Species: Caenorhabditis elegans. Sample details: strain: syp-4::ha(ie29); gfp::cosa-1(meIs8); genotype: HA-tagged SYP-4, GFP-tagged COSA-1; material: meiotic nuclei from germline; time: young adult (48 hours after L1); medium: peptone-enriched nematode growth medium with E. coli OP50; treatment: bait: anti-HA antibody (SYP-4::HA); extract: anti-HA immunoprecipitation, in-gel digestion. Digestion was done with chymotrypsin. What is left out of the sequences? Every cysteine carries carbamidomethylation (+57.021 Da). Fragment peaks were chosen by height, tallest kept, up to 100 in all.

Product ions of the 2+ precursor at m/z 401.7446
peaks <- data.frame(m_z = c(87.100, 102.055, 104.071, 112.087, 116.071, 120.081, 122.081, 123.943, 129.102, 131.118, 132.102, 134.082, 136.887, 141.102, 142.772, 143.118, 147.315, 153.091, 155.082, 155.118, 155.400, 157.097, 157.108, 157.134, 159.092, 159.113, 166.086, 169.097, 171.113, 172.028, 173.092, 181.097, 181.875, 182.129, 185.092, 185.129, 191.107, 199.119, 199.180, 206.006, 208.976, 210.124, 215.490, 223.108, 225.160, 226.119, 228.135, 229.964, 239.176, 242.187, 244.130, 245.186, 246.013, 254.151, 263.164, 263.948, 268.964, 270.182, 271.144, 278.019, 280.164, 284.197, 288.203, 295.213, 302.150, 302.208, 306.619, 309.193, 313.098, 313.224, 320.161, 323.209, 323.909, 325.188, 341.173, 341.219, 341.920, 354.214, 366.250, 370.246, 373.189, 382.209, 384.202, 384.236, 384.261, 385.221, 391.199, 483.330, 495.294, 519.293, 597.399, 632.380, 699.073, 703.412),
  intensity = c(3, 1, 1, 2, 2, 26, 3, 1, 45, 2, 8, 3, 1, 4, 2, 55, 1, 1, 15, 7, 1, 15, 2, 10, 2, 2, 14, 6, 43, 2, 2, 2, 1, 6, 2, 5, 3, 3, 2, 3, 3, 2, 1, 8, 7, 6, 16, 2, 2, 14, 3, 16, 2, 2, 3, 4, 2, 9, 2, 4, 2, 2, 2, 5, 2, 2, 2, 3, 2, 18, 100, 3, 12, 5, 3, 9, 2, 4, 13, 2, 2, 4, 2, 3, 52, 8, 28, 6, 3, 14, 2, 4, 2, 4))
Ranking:
#1 VAIKAPGF (almost certain)
Formula: C39H63N9O9 | Matched intensity: 59%
Annotation:
  120.081 imm. F
  141.102 internal-AP-28
  143.118 a2
  155.082 internal-PG
  157.134 internal-AI-28
  166.086 y1
  169.097 internal-AP
  171.113 b2
  185.129 internal-AI
  223.108 y2
  226.119 internal-APG
  242.187 internal-IK
  284.197 b3
  302.150 y3-18
  313.224 internal-AIK
  320.161 y3
  354.214 internal-KAPG
  373.189 y4-18
  384.261 internal-AIKA
  391.199 y4
  483.330 b5
  519.293 y5
  632.380 y6
  703.412 y7